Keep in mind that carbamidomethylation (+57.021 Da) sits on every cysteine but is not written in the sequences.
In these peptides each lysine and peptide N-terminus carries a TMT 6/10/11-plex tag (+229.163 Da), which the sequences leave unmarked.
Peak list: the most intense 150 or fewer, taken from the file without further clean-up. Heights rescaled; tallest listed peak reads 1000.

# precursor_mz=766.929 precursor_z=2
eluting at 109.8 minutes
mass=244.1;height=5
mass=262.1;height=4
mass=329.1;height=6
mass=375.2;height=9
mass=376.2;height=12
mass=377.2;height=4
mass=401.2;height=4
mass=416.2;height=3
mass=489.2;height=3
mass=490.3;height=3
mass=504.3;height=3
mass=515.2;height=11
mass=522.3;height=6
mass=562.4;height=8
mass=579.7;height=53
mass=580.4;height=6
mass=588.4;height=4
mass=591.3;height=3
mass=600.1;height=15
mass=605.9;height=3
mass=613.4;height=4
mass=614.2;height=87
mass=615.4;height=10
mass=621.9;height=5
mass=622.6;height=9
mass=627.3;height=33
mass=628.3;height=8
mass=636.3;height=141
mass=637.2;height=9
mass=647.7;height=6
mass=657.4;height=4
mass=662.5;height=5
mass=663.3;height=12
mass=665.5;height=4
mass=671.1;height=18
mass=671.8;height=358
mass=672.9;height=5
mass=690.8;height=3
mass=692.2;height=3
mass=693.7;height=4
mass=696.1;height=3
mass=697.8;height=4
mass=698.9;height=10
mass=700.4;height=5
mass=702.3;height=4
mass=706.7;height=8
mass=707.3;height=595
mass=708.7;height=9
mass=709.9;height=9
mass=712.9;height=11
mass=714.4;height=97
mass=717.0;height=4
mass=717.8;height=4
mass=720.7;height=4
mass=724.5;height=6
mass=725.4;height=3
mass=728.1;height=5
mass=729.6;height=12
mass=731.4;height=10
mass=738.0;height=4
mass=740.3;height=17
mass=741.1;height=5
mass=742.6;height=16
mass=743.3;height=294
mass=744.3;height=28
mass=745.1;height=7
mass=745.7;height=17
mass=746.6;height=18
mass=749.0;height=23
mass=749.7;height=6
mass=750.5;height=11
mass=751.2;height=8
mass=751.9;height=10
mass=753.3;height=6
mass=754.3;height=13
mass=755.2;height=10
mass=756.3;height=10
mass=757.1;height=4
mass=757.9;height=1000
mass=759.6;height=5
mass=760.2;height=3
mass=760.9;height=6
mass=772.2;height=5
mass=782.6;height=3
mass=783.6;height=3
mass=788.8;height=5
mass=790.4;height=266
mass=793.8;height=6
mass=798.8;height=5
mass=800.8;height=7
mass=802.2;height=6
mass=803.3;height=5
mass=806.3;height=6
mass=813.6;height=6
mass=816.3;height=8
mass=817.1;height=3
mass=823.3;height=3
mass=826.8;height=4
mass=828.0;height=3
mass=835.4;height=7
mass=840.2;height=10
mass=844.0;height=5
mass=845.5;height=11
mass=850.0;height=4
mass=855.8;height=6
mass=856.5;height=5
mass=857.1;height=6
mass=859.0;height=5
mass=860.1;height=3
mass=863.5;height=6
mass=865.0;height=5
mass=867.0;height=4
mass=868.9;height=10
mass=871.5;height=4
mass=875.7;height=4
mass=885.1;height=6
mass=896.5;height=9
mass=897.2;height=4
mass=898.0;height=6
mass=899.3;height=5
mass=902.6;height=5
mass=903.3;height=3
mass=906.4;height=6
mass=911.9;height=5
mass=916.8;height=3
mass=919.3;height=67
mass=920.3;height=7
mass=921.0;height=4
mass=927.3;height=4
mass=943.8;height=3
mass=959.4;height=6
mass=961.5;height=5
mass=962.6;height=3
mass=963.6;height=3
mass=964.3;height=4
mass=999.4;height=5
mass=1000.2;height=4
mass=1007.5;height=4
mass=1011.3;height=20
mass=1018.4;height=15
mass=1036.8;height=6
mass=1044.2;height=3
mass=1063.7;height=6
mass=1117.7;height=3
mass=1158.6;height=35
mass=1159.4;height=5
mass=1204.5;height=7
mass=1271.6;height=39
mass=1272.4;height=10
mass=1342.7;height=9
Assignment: VSVVEPGNFIAAT (prob. 99%)
Molecular formula: C67[13C]4H114N15[15N]O21; Calculated monoisotopic mass: 1531.8449 Da; Share of listed intensity explained: 51%; Bonds covered: 6 of 12; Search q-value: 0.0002; Protein match: D-beta-hydroxybutyrate dehydrogenase, mitochondrial (Bdh1, Q80XN0); Organism: Mus musculus; Cleavage: one end was not made by the enzyme; Order not shown by the fragments: V1-V4, P6-G7, A11-T13
Fragment matches: b4 (614.2) | b4 iso1 (615.4) | y6 (636.3) | y6 iso1 (637.2) | b5 (743.3) | b5 iso1 (744.3) | precursor-H2O++ (757.9) | y8 (790.4) | y9 (919.3) | y9 iso1 (920.3) | b8 (1011.3) | b9 (1158.6) | b9 iso1 (1159.4) | b10 (1271.6) | b10 iso1 (1272.4)

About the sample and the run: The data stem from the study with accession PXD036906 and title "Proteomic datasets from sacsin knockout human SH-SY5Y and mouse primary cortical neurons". Organism: Mus musculus. Cleaved with trypsin. Fragmentation: CID. Fragments were measured at unit resolution, so match them within 0.5 m/z.